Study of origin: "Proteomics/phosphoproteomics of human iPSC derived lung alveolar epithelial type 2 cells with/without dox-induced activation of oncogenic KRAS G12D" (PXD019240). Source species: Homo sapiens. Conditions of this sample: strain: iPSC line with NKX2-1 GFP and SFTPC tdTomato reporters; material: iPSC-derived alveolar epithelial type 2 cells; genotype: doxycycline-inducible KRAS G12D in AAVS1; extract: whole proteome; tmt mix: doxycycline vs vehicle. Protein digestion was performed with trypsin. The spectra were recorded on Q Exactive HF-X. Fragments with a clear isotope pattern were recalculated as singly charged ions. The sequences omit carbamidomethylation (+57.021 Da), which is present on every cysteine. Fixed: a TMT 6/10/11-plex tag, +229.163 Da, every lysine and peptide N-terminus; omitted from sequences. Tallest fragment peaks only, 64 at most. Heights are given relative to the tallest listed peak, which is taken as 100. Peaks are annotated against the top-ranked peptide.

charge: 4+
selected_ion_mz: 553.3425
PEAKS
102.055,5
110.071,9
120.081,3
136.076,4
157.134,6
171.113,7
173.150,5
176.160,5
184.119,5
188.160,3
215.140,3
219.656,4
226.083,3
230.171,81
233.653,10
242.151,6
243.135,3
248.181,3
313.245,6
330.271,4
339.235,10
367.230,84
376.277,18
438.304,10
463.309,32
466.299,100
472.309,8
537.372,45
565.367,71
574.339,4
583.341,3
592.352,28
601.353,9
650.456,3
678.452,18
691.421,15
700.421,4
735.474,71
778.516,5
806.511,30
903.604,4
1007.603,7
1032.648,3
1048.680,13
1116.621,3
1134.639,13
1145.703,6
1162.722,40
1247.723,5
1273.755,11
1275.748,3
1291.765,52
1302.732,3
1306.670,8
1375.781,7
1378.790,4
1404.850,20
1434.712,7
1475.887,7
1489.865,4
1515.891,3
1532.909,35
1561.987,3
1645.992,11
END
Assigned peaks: 376.277 [y1 +K] | 463.309 [y2 +S] | 592.352 [y3 +E] | 691.421 [y4 +V] | 1048.680 [y5 +K] | 1162.722 [y6 +N] | 1291.765 [y7 +E] | 1404.850 [y8 +I] | 1475.887 [y9 +A] | 1532.909 [y10 +G] | 1645.992 [y11 +L] | 367.230 [b1 +H] | 184.119 [b1 2+] | 466.299 [b2 +V] | 233.653 [b2 2+] | 565.367 [b3 +V] | 678.452 [b4 +L] | 735.474 [b5 +G] | 806.511 [b6 +A] | 574.339 [y3-H2O] | 1145.703 [y6-NH3] | 1273.755 [y7-H2O] | 1515.891 [y10-NH3] | 339.235 [a1] | 438.304 [a2] | 537.372 [a3] | 650.456 [a4] | 778.516 [a6] | 171.113 [internal LG] | 215.140 [internal IE-CO] | 242.151 [internal LGA] | 243.135 [internal IE] | 472.309 [internal NK] | 583.341 [internal ENK-H2O] | 601.353 [internal ENK] | 700.421 [internal ENKV] | 102.055 [imm E] | 110.071 [imm H] | 230.171 [tag ion]
Proposed sequence: HVVLGAIENKVESK
Conf.: very high
Elemental formula: C91[13C]12H175N22[15N]3O27
Theoretical neutral mass: 2209.3403 Da
Matched intensity: 88%
Bonds covered: 13 of 13
From protein: N-alpha-acetyltransferase 10 (NAA10, P41227)
Residues: 170-183
Order not shown by the fragments: none